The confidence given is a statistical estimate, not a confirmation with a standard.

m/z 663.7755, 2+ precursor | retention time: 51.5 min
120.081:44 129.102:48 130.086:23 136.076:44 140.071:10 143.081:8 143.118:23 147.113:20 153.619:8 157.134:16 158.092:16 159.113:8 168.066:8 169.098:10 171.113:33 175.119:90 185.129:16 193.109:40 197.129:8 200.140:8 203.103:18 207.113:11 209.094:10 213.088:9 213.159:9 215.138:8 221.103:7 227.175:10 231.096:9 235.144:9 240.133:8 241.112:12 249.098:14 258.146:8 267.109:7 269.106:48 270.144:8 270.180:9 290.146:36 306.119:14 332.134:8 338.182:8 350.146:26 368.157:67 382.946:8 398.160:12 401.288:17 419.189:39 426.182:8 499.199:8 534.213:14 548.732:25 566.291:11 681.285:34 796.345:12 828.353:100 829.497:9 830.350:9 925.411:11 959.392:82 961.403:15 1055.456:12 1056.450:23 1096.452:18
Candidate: TEHMFFDEDR
Assignment confidence: 99%
Other contenders: n/a
Mods: none | Calculated monoisotopic mass: 1325.5347 Da | Precursor error: +1.4 ppm | Matched intensity: 55%
Peak identities:
m/z 120.081: immonium F
m/z 158.092: y1-17
m/z 175.119: y1
m/z 203.103: a2
m/z 213.088: b2-18
m/z 231.096: b2
m/z 241.112: int HM-28
m/z 249.098: int EH-18
m/z 267.109: int EH
m/z 269.106: int HM
m/z 290.146: y2
m/z 350.146: b3-18
m/z 368.157: b3
m/z 419.189: y3
m/z 426.182: int MFF
m/z 499.199: b4
m/z 534.213: y4
m/z 548.732: y8(2+)
m/z 681.285: y5
m/z 828.353: y6
m/z 959.392: y7
m/z 1096.452: y8

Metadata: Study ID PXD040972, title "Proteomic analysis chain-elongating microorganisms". The sample: organism: Clostridium kluyveri-dominated enrichment culture; material: cell pellet; medium: mineral medium. The enzyme used for digestion was trypsin. How were the spectra acquired? On Q Exactive, using HCD.